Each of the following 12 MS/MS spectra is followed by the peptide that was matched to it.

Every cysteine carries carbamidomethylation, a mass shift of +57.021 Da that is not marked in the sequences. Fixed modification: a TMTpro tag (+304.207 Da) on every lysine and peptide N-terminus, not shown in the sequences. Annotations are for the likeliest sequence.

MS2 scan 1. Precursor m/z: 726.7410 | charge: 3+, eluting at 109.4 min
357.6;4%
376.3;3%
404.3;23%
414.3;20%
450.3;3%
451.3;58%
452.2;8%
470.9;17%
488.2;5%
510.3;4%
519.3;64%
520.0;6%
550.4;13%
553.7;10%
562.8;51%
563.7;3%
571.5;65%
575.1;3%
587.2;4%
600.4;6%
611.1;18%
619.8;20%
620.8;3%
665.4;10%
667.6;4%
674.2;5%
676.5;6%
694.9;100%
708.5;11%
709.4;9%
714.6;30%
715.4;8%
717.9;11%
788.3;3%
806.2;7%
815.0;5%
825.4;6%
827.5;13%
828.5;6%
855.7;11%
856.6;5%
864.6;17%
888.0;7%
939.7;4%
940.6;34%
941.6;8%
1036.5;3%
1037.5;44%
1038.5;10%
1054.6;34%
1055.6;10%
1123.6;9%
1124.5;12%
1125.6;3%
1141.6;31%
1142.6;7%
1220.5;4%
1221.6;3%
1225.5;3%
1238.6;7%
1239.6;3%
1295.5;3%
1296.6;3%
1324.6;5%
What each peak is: [(451.3, "y1 +K"), (550.4, "y2 +V"), (665.4, "y3 +D"), (825.4, "y4 +C"), (1037.5, "y6 +PD"), (1124.5, "y7 +S"), (562.8, "y7²⁺"), (1238.6, "y8 +N"), (676.5, "y9²⁺ +L"), (888.0, "y13²⁺"), (404.3, "b1 +V"), (600.4, "b3 +PV"), (714.6, "b4 +N"), (827.5, "b5 +L"), (414.3, "b5²⁺"), (1054.6, "b7 +LN"), (1141.6, "b8 +S"), (571.5, "b8²⁺"), (815.0, "b12²⁺"), (864.6, "b13²⁺ +V"), (553.7, "y7-H2O²⁺"), (1220.5, "y8-H2O"), (1123.6, "b8-H2O"), (376.3, "a1"), (470.9, "y5²⁺ or b6²⁺"), (519.3, "y6²⁺ or b7-H2O²⁺"), (619.8, "y8²⁺ or b9²⁺"), (940.6, "b6 or y5"), (452.2, "y1+i"), (828.5, "b5+i"), (1038.5, "y6+i"), (1055.6, "b7+i"), (1125.6, "y7+i"), (1142.6, "b8+i"), (1239.6, "y8+i")]
Rank 1: VPVNLLNSPDCDVK (almost certain)
Formula: C83[13C]14H162N20[15N]4O29S | Calculated mass: 2177.2011 Da | Intensity explained: 72% | Observed mass: 2177.201 Da

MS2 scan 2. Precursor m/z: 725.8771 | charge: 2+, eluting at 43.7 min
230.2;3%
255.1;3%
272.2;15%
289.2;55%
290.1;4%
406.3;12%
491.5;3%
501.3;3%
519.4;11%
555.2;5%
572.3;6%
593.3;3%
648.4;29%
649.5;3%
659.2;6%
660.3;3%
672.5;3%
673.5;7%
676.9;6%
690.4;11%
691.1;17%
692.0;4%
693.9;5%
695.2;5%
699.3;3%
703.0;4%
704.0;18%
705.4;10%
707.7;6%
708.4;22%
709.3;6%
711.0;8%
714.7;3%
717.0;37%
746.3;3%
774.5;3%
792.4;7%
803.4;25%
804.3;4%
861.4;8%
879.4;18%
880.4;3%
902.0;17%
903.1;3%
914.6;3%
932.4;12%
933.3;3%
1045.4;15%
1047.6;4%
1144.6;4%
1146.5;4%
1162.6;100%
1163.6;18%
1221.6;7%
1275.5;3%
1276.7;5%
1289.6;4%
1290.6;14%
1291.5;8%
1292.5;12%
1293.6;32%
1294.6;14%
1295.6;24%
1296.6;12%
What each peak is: [(289.2, "y2 +NR"), (572.3, "y5 +PAD"), (659.2, "y6 +S"), (746.3, "y7 +S"), (803.4, "y8 +G"), (932.4, "y9 +E"), (1045.4, "y10 +I"), (406.3, "b1 +T"), (519.4, "b2 +I"), (648.4, "b3 +E"), (705.4, "b4 +G"), (792.4, "b5 +S"), (879.4, "b6 +S"), (1047.6, "b8 +PA"), (1162.6, "b9 +D"), (1276.7, "b10 +N"), (272.2, "y2-NH3"), (555.2, "y5-NH3"), (501.3, "b2-H2O"), (774.5, "b5-H2O"), (861.4, "b6-H2O"), (1144.6, "b9-H2O"), (717.0, "precursor-H2O²⁺"), (649.5, "b3+i"), (660.3, "y6+i"), (804.3, "y8+i"), (880.4, "b6+i"), (933.3, "y9+i"), (1163.6, "b9+i")]
Rank 1: TIEGSSPADNR (almost certain)
Formula: C53[13C]7H100N16[15N]2O23 | Calculated mass: 1449.7384 Da | Intensity explained: 59% | Observed mass: 1449.740 Da

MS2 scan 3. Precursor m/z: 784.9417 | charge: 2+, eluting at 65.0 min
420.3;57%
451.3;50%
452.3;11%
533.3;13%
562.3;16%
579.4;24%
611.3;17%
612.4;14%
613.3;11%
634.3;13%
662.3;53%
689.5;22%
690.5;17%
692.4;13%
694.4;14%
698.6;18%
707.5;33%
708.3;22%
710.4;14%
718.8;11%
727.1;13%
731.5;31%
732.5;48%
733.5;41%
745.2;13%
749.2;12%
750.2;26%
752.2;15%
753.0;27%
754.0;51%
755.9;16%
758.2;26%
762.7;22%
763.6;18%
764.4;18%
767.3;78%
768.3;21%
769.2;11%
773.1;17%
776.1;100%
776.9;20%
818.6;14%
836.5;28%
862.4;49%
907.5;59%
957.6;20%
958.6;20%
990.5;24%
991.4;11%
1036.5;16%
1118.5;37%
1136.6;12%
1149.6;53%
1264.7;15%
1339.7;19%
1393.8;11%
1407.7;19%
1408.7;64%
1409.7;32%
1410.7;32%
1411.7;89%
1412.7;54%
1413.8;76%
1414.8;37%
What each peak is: [(451.3, "y1 +K"), (579.4, "y2 +Q"), (707.5, "y3 +Q"), (836.5, "y4 +E"), (907.5, "y5 +A"), (1036.5, "y6 +E"), (1149.6, "y7 +L"), (420.3, "b1 +D"), (533.3, "b2 +L"), (662.3, "b3 +E"), (862.4, "b5 +AE"), (990.5, "b6 +Q"), (1118.5, "b7 +Q"), (562.3, "y2-NH3"), (689.5, "y3-H2O"), (634.3, "a3"), (776.1, "precursor-H2O²⁺"), (452.3, "y1+i"), (991.4, "b6+i")]
Rank 1: DLEAEQQK (almost certain)
Formula: C55[13C]14H115N13[15N]4O23 | Calculated mass: 1567.8703 Da | Intensity explained: 36% | Observed mass: 1567.869 Da

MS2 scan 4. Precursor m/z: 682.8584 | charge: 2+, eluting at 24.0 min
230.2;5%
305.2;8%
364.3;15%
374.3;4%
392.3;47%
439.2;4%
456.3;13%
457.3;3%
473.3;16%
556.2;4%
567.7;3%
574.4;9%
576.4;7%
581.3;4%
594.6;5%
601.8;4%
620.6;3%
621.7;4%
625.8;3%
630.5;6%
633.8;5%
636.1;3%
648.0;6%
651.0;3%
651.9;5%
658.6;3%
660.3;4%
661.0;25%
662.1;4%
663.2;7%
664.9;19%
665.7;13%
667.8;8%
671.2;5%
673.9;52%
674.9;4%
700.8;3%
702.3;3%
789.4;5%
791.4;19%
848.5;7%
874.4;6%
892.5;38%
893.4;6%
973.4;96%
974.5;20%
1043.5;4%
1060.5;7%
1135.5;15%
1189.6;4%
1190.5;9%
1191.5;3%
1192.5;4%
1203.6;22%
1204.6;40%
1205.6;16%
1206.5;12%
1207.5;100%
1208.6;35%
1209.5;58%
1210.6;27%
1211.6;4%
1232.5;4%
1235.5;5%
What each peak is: [(473.3, "y4"), (574.4, "y5 +T"), (702.3, "y6 +Q"), (789.4, "y7 +S"), (973.4, "y9 +PS"), (392.3, "b1 +S"), (576.4, "b3 +PS"), (663.2, "b4 +S"), (791.4, "b5 +Q"), (892.5, "b6 +T"), (1190.5, "b9 +PNS"), (456.3, "y4-NH3"), (556.2, "y5-H2O"), (874.4, "b6-H2O"), (364.3, "a1"), (673.9, "precursor-H2O²⁺"), (457.3, "y4-NH3+i"), (893.4, "b6+i"), (974.5, "y9+i"), (1191.5, "b9+i")]
Rank 1: SPSSQTPNSR (almost certain)
Formula: C49[13C]7H94N16[15N]2O21 | Calculated mass: 1363.7016 Da | Intensity explained: 42% | Observed mass: 1363.702 Da

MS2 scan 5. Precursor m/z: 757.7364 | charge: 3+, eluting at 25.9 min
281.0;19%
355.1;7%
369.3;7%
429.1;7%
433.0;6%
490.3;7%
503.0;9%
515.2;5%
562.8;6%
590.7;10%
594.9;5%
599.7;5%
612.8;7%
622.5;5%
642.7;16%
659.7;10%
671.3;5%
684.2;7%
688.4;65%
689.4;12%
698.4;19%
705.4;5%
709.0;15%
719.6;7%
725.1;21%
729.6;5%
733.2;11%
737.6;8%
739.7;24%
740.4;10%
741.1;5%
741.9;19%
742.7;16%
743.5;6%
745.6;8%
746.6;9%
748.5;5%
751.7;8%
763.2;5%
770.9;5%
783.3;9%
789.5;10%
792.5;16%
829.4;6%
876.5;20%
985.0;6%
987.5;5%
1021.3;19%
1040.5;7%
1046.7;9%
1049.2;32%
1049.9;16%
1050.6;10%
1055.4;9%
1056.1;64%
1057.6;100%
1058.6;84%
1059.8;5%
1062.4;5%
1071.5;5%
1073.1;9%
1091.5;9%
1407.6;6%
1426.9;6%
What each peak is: [(688.4, "y7"), (789.5, "y8 +T"), (876.5, "y9 +S"), (503.0, "y10²⁺ +Q"), (1091.5, "y11 +S"), (737.6, "b1 +K"), (369.3, "b1²⁺"), (698.4, "b7²⁺"), (741.9, "b8²⁺ +S"), (792.5, "b9²⁺ +T"), (985.0, "b14²⁺"), (1049.2, "b15²⁺ +Q"), (671.3, "y7-NH3"), (733.2, "b8-H2O²⁺"), (689.4, "y7+i")]
Rank 1: KQNSNSQSTPGSSGQR (almost certain)
Formula: C79[13C]14H157N27[15N]4O34 | Calculated mass: 2270.1860 Da | Intensity explained: 28% | Observed mass: 2270.187 Da

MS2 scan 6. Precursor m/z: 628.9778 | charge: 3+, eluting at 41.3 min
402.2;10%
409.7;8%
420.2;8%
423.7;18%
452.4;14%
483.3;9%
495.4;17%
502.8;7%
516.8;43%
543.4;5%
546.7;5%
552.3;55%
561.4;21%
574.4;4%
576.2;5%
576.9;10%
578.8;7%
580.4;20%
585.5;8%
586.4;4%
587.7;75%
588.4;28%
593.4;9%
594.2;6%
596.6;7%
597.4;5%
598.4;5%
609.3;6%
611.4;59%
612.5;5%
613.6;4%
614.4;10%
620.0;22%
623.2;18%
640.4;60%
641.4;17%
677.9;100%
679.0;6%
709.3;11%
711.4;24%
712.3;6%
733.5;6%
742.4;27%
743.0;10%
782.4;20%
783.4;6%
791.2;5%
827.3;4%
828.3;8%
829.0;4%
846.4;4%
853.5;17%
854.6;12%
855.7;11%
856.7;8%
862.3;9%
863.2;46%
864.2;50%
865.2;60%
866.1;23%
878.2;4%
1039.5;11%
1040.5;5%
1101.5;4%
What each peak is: [(543.4, "y5"), (640.4, "y6 +P"), (711.4, "y7 +A"), (782.4, "y8 +A"), (853.5, "y9 +A"), (1039.5, "y11 +GE"), (733.5, "y14²⁺ +CEH"), (420.2, "b1 +D"), (709.3, "b3 +CE"), (846.4, "b4 +H"), (423.7, "b4²⁺"), (452.4, "b5²⁺ +G"), (516.8, "b6²⁺ +E"), (587.7, "b8²⁺ +AA"), (828.3, "b4-H2O"), (578.8, "b8-H2O²⁺"), (614.4, "b9-H2O²⁺"), (552.3, "a2 or b7²⁺"), (641.4, "y6+i"), (712.3, "y7+i"), (783.4, "y8+i"), (854.6, "y9+i"), (1040.5, "y11+i")]
Rank 1: DCEHGEAAAPAPTVR (almost certain)
Formula: C72[13C]7H126N22[15N]2O27S | Calculated mass: 1883.9121 Da | Intensity explained: 40% | Observed mass: 1883.912 Da

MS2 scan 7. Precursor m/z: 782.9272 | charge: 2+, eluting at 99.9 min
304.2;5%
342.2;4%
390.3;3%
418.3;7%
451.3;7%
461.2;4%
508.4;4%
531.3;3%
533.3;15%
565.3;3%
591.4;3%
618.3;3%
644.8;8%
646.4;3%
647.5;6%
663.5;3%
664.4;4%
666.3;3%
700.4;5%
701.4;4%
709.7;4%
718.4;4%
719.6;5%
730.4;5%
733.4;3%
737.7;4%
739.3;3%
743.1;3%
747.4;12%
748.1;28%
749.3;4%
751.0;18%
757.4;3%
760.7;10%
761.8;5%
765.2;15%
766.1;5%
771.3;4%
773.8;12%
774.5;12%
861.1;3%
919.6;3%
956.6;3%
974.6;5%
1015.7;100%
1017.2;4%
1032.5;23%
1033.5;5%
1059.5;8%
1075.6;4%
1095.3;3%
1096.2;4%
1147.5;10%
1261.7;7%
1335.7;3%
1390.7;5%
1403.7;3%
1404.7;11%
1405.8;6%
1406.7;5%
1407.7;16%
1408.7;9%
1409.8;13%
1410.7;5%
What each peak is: [(304.2, "y2 +ER"), (1032.5, "y9"), (1147.5, "y10 +D"), (418.3, "b1 +L"), (533.3, "b2 +D"), (646.4, "b3 +I"), (974.6, "b6 +NTL"), (1075.6, "b7 +T"), (1261.7, "b9 +GE"), (1390.7, "b10 +E"), (956.6, "b6-H2O"), (390.3, "a1"), (773.8, "precursor-H2O²⁺"), (1033.5, "y9+i")]
Rank 1: LDINTLTGEER (almost certain)
Formula: C60[13C]7H114N16[15N]2O24 | Calculated mass: 1563.8429 Da | Intensity explained: 21% | Observed mass: 1563.840 Da

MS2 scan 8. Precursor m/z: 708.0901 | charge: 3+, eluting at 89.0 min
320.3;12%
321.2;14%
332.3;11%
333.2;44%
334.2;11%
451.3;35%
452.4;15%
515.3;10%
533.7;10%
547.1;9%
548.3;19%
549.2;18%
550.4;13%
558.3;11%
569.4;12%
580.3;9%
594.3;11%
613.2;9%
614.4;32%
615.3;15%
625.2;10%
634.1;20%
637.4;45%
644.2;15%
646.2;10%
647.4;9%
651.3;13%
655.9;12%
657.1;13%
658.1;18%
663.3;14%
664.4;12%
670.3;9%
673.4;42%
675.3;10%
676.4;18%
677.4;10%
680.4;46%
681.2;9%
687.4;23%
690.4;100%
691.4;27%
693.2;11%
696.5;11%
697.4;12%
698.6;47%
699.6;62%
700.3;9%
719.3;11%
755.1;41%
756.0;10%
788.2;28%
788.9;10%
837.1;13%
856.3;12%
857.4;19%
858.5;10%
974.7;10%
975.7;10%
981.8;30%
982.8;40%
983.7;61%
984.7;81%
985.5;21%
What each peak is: [(451.3, "y1 +K"), (614.4, "y2 +Y"), (856.3, "y4 +EL"), (569.4, "b5²⁺"), (634.1, "b6²⁺ +E"), (698.6, "b7²⁺ +E"), (755.1, "b8²⁺ +L"), (615.3, "y2+i")]
Rank 1: KELSAEELYK (highly likely)
Formula: C78[13C]21H163N15[15N]6O28 | Calculated mass: 2121.2503 Da | Intensity explained: 16% | Observed mass: 2121.248 Da

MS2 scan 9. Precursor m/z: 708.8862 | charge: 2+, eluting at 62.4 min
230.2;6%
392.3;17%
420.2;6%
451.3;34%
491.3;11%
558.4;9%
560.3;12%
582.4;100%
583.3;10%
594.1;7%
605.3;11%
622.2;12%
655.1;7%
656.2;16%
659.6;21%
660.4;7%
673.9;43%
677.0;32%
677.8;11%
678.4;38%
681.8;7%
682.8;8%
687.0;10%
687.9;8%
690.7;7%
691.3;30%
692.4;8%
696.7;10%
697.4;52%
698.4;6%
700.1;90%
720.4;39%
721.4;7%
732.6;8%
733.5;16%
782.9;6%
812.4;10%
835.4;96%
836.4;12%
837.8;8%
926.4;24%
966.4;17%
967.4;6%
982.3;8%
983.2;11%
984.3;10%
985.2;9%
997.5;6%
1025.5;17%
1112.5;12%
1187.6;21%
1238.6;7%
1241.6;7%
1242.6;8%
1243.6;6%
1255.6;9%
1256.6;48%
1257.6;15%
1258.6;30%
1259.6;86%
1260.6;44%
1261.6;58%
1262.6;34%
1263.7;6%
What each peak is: [(451.3, "y1 +K"), (582.4, "y2 +M"), (697.4, "y3 +D"), (812.4, "y4 +D"), (926.4, "y5 +N"), (1025.5, "y6 +V"), (392.3, "b1 +S"), (491.3, "b2 +V"), (605.3, "b3 +N"), (720.4, "b4 +D"), (835.4, "b5 +D"), (966.4, "b6 +M"), (700.1, "precursor-H2O²⁺"), (583.3, "y2+i"), (698.4, "y3+i"), (721.4, "b4+i"), (836.4, "b5+i"), (967.4, "b6+i")]
Rank 1: SVNDDMK (almost certain)
Formula: C47[13C]14H103N11[15N]4O20S | Calculated mass: 1415.7576 Da | Intensity explained: 42% | Observed mass: 1415.758 Da

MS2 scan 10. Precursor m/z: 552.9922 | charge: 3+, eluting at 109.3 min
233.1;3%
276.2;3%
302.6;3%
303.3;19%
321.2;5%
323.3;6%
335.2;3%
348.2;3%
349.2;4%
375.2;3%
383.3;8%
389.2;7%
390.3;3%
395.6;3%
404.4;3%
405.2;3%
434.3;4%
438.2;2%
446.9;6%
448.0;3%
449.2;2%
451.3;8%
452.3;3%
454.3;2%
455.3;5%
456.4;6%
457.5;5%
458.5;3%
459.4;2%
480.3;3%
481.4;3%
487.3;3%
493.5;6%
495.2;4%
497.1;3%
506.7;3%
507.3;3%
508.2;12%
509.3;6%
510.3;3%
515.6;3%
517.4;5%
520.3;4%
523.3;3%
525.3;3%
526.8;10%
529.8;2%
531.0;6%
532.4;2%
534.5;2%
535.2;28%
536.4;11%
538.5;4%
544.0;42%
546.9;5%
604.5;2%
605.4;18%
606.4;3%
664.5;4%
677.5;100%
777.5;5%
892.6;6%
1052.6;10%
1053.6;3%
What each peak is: [(451.3, "y1 +K"), (508.2, "y2 +G"), (605.4, "y3 +P"), (303.3, "y3²⁺"), (383.3, "y4²⁺ +C"), (517.4, "b2 +LV"), (664.5, "b3 +F"), (777.5, "b4 +I"), (389.2, "b4²⁺"), (892.6, "b5 +D"), (1052.6, "b6 +C"), (526.8, "b6²⁺"), (452.3, "y1+i"), (606.4, "y3+i"), (1053.6, "b6+i")]
Rank 1: LVFIDCPGK (almost certain)
Formula: C64[13C]14H127N13[15N]4O19S | Calculated mass: 1655.9566 Da | Intensity explained: 26% | Observed mass: 1655.955 Da

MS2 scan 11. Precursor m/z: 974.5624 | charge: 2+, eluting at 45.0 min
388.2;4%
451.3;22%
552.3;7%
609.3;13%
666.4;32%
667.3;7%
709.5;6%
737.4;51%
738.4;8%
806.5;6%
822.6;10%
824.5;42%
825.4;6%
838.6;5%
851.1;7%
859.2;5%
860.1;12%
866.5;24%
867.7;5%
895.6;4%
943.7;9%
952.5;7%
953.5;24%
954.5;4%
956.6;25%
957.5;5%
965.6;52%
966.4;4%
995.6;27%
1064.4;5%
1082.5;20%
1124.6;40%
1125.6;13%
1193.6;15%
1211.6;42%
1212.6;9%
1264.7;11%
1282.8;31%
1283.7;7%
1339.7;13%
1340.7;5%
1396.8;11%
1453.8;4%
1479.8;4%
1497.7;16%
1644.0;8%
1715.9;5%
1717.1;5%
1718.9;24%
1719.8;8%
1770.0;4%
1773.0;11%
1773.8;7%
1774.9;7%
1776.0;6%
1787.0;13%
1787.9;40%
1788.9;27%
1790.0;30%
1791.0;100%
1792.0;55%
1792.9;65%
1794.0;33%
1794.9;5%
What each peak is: [(451.3, "y1 +K"), (552.3, "y2 +T"), (609.3, "y3 +G"), (666.4, "y4 +G"), (737.4, "y5 +A"), (824.5, "y6 +S"), (953.5, "y7 +E"), (1082.5, "y8 +E"), (1211.6, "y9 +E"), (866.5, "b2 +KE"), (995.6, "b3 +E"), (1124.6, "b4 +E"), (1282.8, "b6 +SA"), (1339.7, "b7 +G"), (1396.8, "b8 +G"), (1497.7, "b9 +T"), (806.5, "y6-H2O"), (1064.4, "y8-H2O"), (1264.7, "b6-H2O"), (1479.8, "b9-H2O"), (709.5, "a1"), (838.6, "a2"), (1193.6, "y9-H2O or b5-H2O"), (965.6, "precursor-H2O²⁺"), (667.3, "y4+i"), (738.4, "y5+i"), (825.4, "y6+i"), (867.7, "b2+i"), (954.5, "y7+i"), (1125.6, "b4+i"), (1212.6, "y9+i"), (1283.7, "b6+i"), (1340.7, "b7+i")]
Rank 1: KEEESAGGTK (almost certain)
Formula: C65[13C]21H145N15[15N]6O28 | Calculated mass: 1947.1095 Da | Intensity explained: 51% | Observed mass: 1947.110 Da

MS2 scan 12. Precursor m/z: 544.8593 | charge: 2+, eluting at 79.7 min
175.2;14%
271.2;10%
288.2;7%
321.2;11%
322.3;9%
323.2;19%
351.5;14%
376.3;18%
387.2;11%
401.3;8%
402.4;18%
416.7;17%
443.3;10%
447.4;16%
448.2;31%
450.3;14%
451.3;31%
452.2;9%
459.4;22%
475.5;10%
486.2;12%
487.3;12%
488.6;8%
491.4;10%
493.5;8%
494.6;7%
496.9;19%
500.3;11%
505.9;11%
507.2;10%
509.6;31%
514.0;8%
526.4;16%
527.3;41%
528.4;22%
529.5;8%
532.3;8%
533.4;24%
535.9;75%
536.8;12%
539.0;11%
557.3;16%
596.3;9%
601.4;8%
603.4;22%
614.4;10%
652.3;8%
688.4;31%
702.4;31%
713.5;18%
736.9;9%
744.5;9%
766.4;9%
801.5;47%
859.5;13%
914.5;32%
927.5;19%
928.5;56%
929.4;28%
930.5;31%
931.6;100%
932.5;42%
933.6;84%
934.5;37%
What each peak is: [(175.2, "y1 +R"), (288.2, "y2 +L"), (387.2, "y3 +V"), (486.2, "y4 +V"), (614.4, "y5 +Q"), (713.5, "y6 +V"), (376.3, "b1 +A"), (603.4, "b3 +VQ"), (702.4, "b4 +V"), (801.5, "b5 +V"), (914.5, "b6 +L"), (271.2, "y2-NH3"), (447.4, "a2"), (535.9, "precursor-H2O²⁺")]
Rank 1: AVQVVLR (almost certain)
Formula: C43[13C]7H90N12[15N]2O12 | Calculated mass: 1087.7038 Da | Intensity explained: 24% | Observed mass: 1087.704 Da

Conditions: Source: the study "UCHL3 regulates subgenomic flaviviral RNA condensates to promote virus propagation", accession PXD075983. The sample under study is from Homo sapiens. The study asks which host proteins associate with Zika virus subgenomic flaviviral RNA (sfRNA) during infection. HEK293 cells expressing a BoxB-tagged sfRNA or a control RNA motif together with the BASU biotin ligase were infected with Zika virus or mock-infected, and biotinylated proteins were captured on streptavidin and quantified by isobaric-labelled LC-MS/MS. The sample: strain: HEK293; material: streptavidin pulldown of cell lysate; extract: biotinylated proteins (BASU proximity labelling, streptavidin enrichment); mixed conditions: ZIKV sfRNA-BoxB or control RNA motif, Zika virus or mock infection. Protease for the digest: trypsin. Instrument = Q Exactive HF; fragmentation = CID. Low-resolution MS/MS; allow 0.5 m/z on fragment masses.